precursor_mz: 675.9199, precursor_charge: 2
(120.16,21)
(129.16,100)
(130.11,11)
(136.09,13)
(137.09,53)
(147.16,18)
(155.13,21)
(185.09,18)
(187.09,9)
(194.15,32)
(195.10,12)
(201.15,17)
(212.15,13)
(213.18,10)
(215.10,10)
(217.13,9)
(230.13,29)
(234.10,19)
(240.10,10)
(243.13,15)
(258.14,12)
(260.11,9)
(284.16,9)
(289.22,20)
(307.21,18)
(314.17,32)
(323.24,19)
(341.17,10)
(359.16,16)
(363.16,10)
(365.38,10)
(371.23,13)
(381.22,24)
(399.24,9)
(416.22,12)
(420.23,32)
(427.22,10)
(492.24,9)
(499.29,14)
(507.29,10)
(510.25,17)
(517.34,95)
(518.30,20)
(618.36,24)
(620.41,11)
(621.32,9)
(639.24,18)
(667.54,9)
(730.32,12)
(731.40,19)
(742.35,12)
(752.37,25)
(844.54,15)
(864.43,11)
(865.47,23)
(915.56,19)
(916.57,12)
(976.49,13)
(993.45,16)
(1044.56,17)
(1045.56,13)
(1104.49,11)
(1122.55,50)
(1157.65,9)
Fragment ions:
  155.13 y1+
  323.24 y3+
  420.23 y4+
  517.34 y5+
  618.36 y6+
  731.40 y7+
  844.54 y8+
  915.56 y9+
  1044.56 y10+
  1157.65 y11+
  194.15 b2+
  307.21 b3+
  507.29 b5+
  620.41 b6+
  137.09 y1-H2O+
  499.29 y5-H2O+
  289.22 b3-H2O+
  518.30 y5+ M+1
  916.57 y9+ M+1
  1045.56 y10+ M+1
Top candidate: GK[+8.0142]LEAIITPPPAK[+8.0142] 0.99
Modified residues: a heavy SILAC label on K2 and a heavy SILAC label on K13
Molecular formula: C50[13C]12H107N11[15N]4O17
Precursor mass error: -0.1 ppm
Bond coverage: 10 of 12
From protein: Core histone macro-H2A.1 (MACROH2A1, O75367)
Residues: 122-134
Protein's organism: Homo sapiens

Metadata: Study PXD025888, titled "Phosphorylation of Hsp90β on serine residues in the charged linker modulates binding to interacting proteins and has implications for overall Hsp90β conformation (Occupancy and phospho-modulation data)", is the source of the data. organism=Homo sapiens. Hsp90β immunopurified, SDS-PAGE, trypsin/LysC digestion, SILAC heavy reference mixed 1:1; or miST digestion with TiO2 phosphopeptide enrichment. Orbitrap Fusion, nanoLC C18, PRM or DDA. Tandem mass spectra were obtained on Orbitrap Fusion. Fragment masses are of low resolution, good to about 0.5 m/z.